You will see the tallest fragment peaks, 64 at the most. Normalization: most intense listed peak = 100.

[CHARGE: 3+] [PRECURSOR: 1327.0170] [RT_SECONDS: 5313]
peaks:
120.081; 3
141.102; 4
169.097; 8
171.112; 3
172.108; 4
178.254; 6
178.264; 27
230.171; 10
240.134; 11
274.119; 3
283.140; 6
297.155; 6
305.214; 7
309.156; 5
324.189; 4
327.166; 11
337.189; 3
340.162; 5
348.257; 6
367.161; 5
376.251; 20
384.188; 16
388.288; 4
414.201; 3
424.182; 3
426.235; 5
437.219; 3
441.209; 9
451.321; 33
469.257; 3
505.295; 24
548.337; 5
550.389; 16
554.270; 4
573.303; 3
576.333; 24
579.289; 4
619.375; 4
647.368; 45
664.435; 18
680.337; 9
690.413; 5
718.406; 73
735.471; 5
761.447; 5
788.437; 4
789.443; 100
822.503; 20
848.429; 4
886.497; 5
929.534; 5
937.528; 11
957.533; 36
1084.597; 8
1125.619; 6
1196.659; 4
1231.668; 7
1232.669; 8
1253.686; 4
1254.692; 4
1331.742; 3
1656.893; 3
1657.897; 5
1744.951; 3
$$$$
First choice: [TMTpro]-AEAAAAPAPAAGP[Oxidation]GQMSFTFASPTQVFFDSANVK[TMTpro]
Est. probability: 60%
Other candidates: [TMTpro]-AEAAAAPAPAAGPGQM[Oxidation]SFTFASPTQVFFDSANVK[TMTpro] (40%)
Protein: ATP synthase F(1) complex subunit delta, mitochondrial (Atp5f1d, Q9D3D9); Location: 23-56
Peak identities for the first candidate: 120.081 Imm-F, 141.102 internal AP-CO, 169.097 internal AP, 240.134 internal AAP, 297.155 internal PAAG, 305.214 cleaved tag, 309.156 internal PTQ-H2O, 327.166 internal PTQ, 337.189 internal APAP, 348.257 a1, 376.251 b1, 414.201 internal SPTQ, 426.235 internal PTQV, 451.321 y1, 505.295 b2, 548.337 a3, 550.389 y2, 573.303 internal PTQVF, 576.333 b3, 619.375 a4, 647.368 b4, 664.435 y3, 690.413 a5, 718.406 b5, 735.471 y4, 761.447 a6, 789.443 b6, 822.503 y5, 886.497 b7, 929.534 a8, 937.528 y6, 957.533 b8, 1084.597 y7, 1125.619 b10, 1196.659 b11, 1231.668 y8, 1232.669 y8 iso1, 1253.686 b12, 1254.692 b12 iso1, 1656.893 y12, 1657.897 y12 iso1

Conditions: Species: Mus musculus. The sample: material: heart. Digestion was done with trypsin. For these measurements the instrument was Orbitrap Fusion Lumos and fragmentation was done by HCD.